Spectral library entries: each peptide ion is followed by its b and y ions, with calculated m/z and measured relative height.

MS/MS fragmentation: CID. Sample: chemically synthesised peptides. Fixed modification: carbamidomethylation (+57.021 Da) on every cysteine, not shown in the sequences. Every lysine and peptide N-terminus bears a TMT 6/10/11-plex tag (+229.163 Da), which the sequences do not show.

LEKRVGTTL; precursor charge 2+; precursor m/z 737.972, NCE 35
mz 343.254 | intensity 9 | ann b1
mz 472.297 | intensity 47 | ann b2
mz 490.287 | intensity 2 | ann y5
mz 493.332 | intensity 29 | ann b4 2+
mz 502.327 | intensity 100 | ann y7 2+
mz 542.866 | intensity 11 | ann b5 2+
mz 566.848 | intensity 6 | ann y8 2+
mz 571.377 | intensity 14 | ann b6 2+
mz 621.900 | intensity 11 | ann b7 2+
mz 646.388 | intensity 11 | ann y6
mz 672.424 | intensity 41 | ann b8 2+
mz 829.555 | intensity 4 | ann b3
mz 985.656 | intensity 3 | ann b4
mz 1003.646 | intensity 38 | ann y7
mz 1132.689 | intensity 14 | ann y8

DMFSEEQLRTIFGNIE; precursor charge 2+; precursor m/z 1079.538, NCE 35
mz 345.197 | intensity 9 | ann b1
mz 432.209 | intensity 1 | ann y4
mz 476.238 | intensity 7 | ann b2
mz 595.830 | intensity 5 | ann y10 2+
mz 623.306 | intensity 8 | ann b3
mz 683.337 | intensity 5 | ann b9 2+
mz 692.361 | intensity 3 | ann y6
mz 710.338 | intensity 5 | ann b4
mz 724.873 | intensity 4 | ann y12 2+
mz 733.861 | intensity 7 | ann b10 2+
mz 790.403 | intensity 10 | ann b11 2+
mz 839.381 | intensity 13 | ann b5
mz 841.923 | intensity 1 | ann y14 2+
mz 863.937 | intensity 15 | ann b12 2+
mz 892.448 | intensity 10 | ann b13 2+
mz 949.510 | intensity 100 | ann y8
mz 968.423 | intensity 14 | ann b6
mz 1006.011 | intensity 43 | ann b15 2+
mz 1062.594 | intensity 9 | ann y9
mz 1096.482 | intensity 9 | ann b7
mz 1190.653 | intensity 8 | ann y10
mz 1209.566 | intensity 7 | ann b8
mz 1319.695 | intensity 12 | ann y11
mz 1365.667 | intensity 3 | ann b9
mz 1448.738 | intensity 4 | ann y12
mz 1466.715 | intensity 2 | ann b10
mz 1535.770 | intensity 12 | ann y13
mz 1579.799 | intensity 6 | ann b11
mz 1682.838 | intensity 5 | ann y14
mz 1726.867 | intensity 2 | ann b12
mz 1813.879 | intensity 10 | ann y15

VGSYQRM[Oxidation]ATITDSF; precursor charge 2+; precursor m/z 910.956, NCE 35
mz 329.239 | intensity 4 | ann b1
mz 473.292 | intensity 2 | ann b3
mz 620.321 | intensity 5 | ann b9 2+
mz 636.355 | intensity 4 | ann b4
mz 676.863 | intensity 10 | ann b10 2+
mz 683.325 | intensity 1 | ann y6
mz 718.330 | intensity 2 | ann y12 2+
mz 727.387 | intensity 5 | ann b11 2+
mz 746.840 | intensity 1 | ann y13 2+
mz 754.362 | intensity 4 | ann y7
mz 764.414 | intensity 6 | ann b5
mz 784.901 | intensity 100 | ann b12 2+
mz 828.417 | intensity 18 | ann b13 2+
mz 920.515 | intensity 2 | ann b6
mz 1057.498 | intensity 1 | ann y9
mz 1239.635 | intensity 1 | ann b9
mz 1348.620 | intensity 1 | ann y11
mz 1352.719 | intensity 2 | ann b10
mz 1492.674 | intensity 4 | ann y13

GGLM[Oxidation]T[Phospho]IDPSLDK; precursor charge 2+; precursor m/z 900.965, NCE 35
mz 344.213 | intensity 9 | ann b2
mz 376.276 | intensity 31 | ann y1
mz 457.297 | intensity 12 | ann b3
mz 491.303 | intensity 4 | ann y2
mz 599.302 | intensity 2 | ann y8 2+
mz 604.333 | intensity 6 | ann b4
mz 672.820 | intensity 3 | ann y9 2+
mz 691.419 | intensity 2 | ann y4
mz 729.362 | intensity 3 | ann y10 2+
mz 757.872 | intensity 2 | ann y11 2+
mz 785.347 | intensity 7 | ann b5
mz 788.472 | intensity 100 | ann y5
mz 903.498 | intensity 2 | ann y6
mz 1013.458 | intensity 45 | ann b7
mz 1016.583 | intensity 20 | ann y7
mz 1197.542 | intensity 2 | ann b9
mz 1425.653 | intensity 8 | ann b11
mz 1457.716 | intensity 1 | ann y10

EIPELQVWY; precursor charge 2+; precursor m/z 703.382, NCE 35
mz 359.213 | intensity 1 | ann b1
mz 368.160 | intensity 33 | ann y2
mz 467.229 | intensity 8 | ann y3
mz 472.297 | intensity 15 | ann b2
mz 595.287 | intensity 7 | ann y4
mz 811.476 | intensity 7 | ann b5
mz 934.467 | intensity 11 | ann y7
mz 939.535 | intensity 24 | ann b6
mz 1038.603 | intensity 100 | ann b7

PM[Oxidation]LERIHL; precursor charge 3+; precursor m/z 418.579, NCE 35
mz 132.102 | intensity 4 | ann y1
mz 191.626 | intensity 2 | ann y3 2+
mz 269.161 | intensity 5 | ann y2
mz 390.740 | intensity 4 | ann y6 2+
mz 436.747 | intensity 9 | ann b5 2+
mz 474.258 | intensity 4 | ann b2
mz 493.289 | intensity 18 | ann b6 2+
mz 538.346 | intensity 5 | ann y4
mz 561.818 | intensity 100 | ann b7 2+
mz 667.389 | intensity 2 | ann y5

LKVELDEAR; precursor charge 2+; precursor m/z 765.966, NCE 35
mz 246.156 | intensity 21 | ann y2
mz 343.254 | intensity 2 | ann b1
mz 375.199 | intensity 40 | ann y3
mz 464.815 | intensity 4 | ann b4 2+
mz 490.226 | intensity 3 | ann y4
mz 521.357 | intensity 2 | ann b5 2+
mz 578.871 | intensity 20 | ann b6 2+
mz 594.843 | intensity 3 | ann y8 2+
mz 603.310 | intensity 23 | ann y5
mz 643.392 | intensity 7 | ann b7 2+
mz 678.911 | intensity 13 | ann b8 2+
mz 700.512 | intensity 9 | ann b2
mz 732.352 | intensity 6 | ann y6
mz 799.581 | intensity 6 | ann b3
mz 831.421 | intensity 7 | ann y7
mz 928.623 | intensity 26 | ann b4
mz 1041.707 | intensity 6 | ann b5
mz 1156.734 | intensity 100 | ann b6
mz 1188.679 | intensity 9 | ann y8
mz 1285.777 | intensity 51 | ann b7
mz 1356.814 | intensity 13 | ann b8

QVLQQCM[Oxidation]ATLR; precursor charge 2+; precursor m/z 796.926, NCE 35
mz 288.203 | intensity 5 | ann y2
mz 358.229 | intensity 100 | ann b1
mz 384.181 | intensity 2 | ann y6 2+
mz 389.251 | intensity 13 | ann y3
mz 448.210 | intensity 6 | ann y7 2+
mz 457.297 | intensity 97 | ann b2
mz 460.288 | intensity 14 | ann y4
mz 568.781 | intensity 4 | ann y9 2+
mz 570.381 | intensity 83 | ann b3
mz 607.323 | intensity 9 | ann y5
mz 618.315 | intensity 4 | ann y10 2+
mz 698.440 | intensity 65 | ann b4
mz 767.354 | intensity 50 | ann y6
mz 826.498 | intensity 35 | ann b5
mz 895.412 | intensity 29 | ann y7
mz 986.529 | intensity 23 | ann b6
mz 1023.471 | intensity 38 | ann y8
mz 1133.564 | intensity 14 | ann b7
mz 1136.555 | intensity 51 | ann y9
mz 1204.602 | intensity 16 | ann b8
mz 1235.624 | intensity 47 | ann y10
mz 1305.649 | intensity 10 | ann b9
mz 1418.733 | intensity 22 | ann b10

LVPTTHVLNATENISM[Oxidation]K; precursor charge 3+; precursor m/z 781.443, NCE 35
mz 343.254 | intensity 4 | ann b1
mz 376.276 | intensity 10 | ann y1
mz 439.768 | intensity 46 | ann b6 2+
mz 442.323 | intensity 11 | ann b2
mz 489.303 | intensity 60 | ann b7 2+
mz 523.311 | intensity 8 | ann y2
mz 545.845 | intensity 22 | ann b8 2+
mz 602.866 | intensity 33 | ann b9 2+
mz 610.343 | intensity 55 | ann y3
mz 626.824 | intensity 1 | ann y9 2+
mz 638.385 | intensity 50 | ann b10 2+
mz 640.423 | intensity 4 | ann b4
mz 683.366 | intensity 2 | ann y10 2+
mz 688.909 | intensity 8 | ann b11 2+
mz 723.427 | intensity 20 | ann y4
mz 732.900 | intensity 2 | ann y11 2+
mz 741.471 | intensity 26 | ann b5
mz 753.430 | intensity 35 | ann b12 2+
mz 801.430 | intensity 9 | ann y12 2+
mz 810.451 | intensity 35 | ann b13 2+
mz 837.470 | intensity 29 | ann y5
mz 866.993 | intensity 100 | ann b14 2+
mz 878.530 | intensity 10 | ann b6
mz 902.477 | intensity 8 | ann y14 2+
mz 910.509 | intensity 15 | ann b15 2+
mz 951.004 | intensity 4 | ann y15 2+
mz 966.513 | intensity 19 | ann y6
mz 977.598 | intensity 9 | ann b7
mz 984.027 | intensity 9 | ann b16 2+
mz 1000.538 | intensity 2 | ann y16 2+
mz 1067.560 | intensity 27 | ann y7
mz 1090.682 | intensity 5 | ann b8
mz 1138.598 | intensity 13 | ann y8
mz 1204.725 | intensity 2 | ann b9
mz 1252.641 | intensity 16 | ann y9
mz 1275.762 | intensity 2 | ann b10
mz 1365.724 | intensity 12 | ann y10
mz 1376.810 | intensity 1 | ann b11
mz 1464.793 | intensity 1 | ann y11

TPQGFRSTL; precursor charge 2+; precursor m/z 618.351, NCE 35
mz 233.150 | intensity 1 | ann y2
mz 331.218 | intensity 44 | ann b1
mz 453.246 | intensity 5 | ann y8 2+
mz 458.764 | intensity 22 | ann b6 2+
mz 476.283 | intensity 3 | ann y4
mz 502.280 | intensity 8 | ann b7 2+
mz 552.804 | intensity 14 | ann b8 2+
mz 556.329 | intensity 13 | ann b3
mz 613.351 | intensity 6 | ann b4
mz 680.373 | intensity 7 | ann y6
mz 760.419 | intensity 14 | ann b5
mz 808.431 | intensity 2 | ann y7
mz 905.484 | intensity 100 | ann y8

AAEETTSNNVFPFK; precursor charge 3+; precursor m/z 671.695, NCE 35
mz 310.702 | intensity 20 | ann y3 2+
mz 376.276 | intensity 18 | ann y1
mz 384.236 | intensity 34 | ann y4 2+
mz 433.771 | intensity 5 | ann y5 2+
mz 501.287 | intensity 7 | ann b3
mz 523.344 | intensity 14 | ann y2
mz 620.397 | intensity 100 | ann y3
mz 630.330 | intensity 9 | ann b4
mz 641.853 | intensity 5 | ann y9 2+
mz 731.377 | intensity 7 | ann b5
mz 756.898 | intensity 2 | ann y11 2+
mz 767.465 | intensity 73 | ann y4
mz 832.425 | intensity 7 | ann b6
mz 866.534 | intensity 2 | ann y5
mz 919.457 | intensity 5 | ann b7
mz 1246.611 | intensity 11 | ann b10
mz 1393.680 | intensity 7 | ann b11

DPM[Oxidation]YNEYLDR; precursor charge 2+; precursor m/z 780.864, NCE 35
mz 345.197 | intensity 100 | ann b1
mz 566.293 | intensity 29 | ann y4
mz 995.434 | intensity 14 | ann b6
mz 1216.530 | intensity 71 | ann y9
mz 1386.609 | intensity 29 | ann b9

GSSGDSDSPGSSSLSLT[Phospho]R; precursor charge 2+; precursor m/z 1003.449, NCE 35
mz 356.133 | intensity 1 | ann y2
mz 374.224 | intensity 2 | ann b2
mz 461.256 | intensity 1 | ann b3
mz 518.277 | intensity 1 | ann b4
mz 556.249 | intensity 4 | ann y4
mz 586.271 | intensity 1 | ann y11 2+
mz 633.304 | intensity 44 | ann b5
mz 643.785 | intensity 1 | ann y12 2+
mz 669.333 | intensity 3 | ann y5
mz 687.301 | intensity 3 | ann y13 2+
mz 720.336 | intensity 4 | ann b6
mz 744.814 | intensity 2 | ann y14 2+
mz 756.365 | intensity 3 | ann y6
mz 773.325 | intensity 2 | ann y15 2+
mz 816.841 | intensity 5 | ann y16 2+
mz 835.363 | intensity 100 | ann b7
mz 843.397 | intensity 4 | ann y7
mz 860.357 | intensity 2 | ann y17 2+
mz 922.395 | intensity 13 | ann b8
mz 930.429 | intensity 14 | ann y8
mz 987.451 | intensity 18 | ann y9
mz 1019.448 | intensity 4 | ann b9
mz 1076.469 | intensity 4 | ann b10
mz 1084.503 | intensity 7 | ann y10
mz 1163.501 | intensity 3 | ann b11
mz 1171.535 | intensity 26 | ann y11
mz 1250.533 | intensity 2 | ann b12
mz 1286.562 | intensity 1 | ann y12
mz 1337.565 | intensity 3 | ann b13
mz 1373.594 | intensity 18 | ann y13
mz 1450.650 | intensity 5 | ann b14
mz 1537.682 | intensity 2 | ann b15
mz 1632.675 | intensity 2 | ann y16
mz 1650.766 | intensity 3 | ann b16
mz 1831.780 | intensity 1 | ann b17